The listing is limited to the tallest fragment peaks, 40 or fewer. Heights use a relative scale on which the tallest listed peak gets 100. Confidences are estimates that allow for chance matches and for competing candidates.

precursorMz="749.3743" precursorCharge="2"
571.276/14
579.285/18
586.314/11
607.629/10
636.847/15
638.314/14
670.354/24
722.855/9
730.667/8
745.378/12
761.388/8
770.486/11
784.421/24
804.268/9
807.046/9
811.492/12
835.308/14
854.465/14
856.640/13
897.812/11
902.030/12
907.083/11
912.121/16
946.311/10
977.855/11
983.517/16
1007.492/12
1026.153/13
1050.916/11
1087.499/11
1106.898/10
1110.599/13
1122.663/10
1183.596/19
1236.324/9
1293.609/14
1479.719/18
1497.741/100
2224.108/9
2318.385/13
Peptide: VSQAEEAIVGHTEK (confidence 0.90)
Calculated monoisotopic mass: 1496.7471 Da | Mass error: -8.7 ppm | Intensity explained: 31% | Bonds covered: 5 of 13 | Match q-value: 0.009 | Source protein: A-kinase anchor protein 5 (Akap5, P24587)
Peak identities:
y5	571.276
y6	670.354
y8	854.465
y9	983.517
y11	1183.596
p	1497.741

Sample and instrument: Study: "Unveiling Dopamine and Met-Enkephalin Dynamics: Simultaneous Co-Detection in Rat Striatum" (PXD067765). Organism of origin: Rattus norvegicus. Released neuropeptides captured on C18 microbeads placed on striatal slices, eluted and analysed by nanoLC-nanoESI-TIMS-MS/MS on a Bruker timsTOF Pro 2. The peptides under study were measured in the absence of a protease digestion step. The instrument used was timsTOF Pro 2.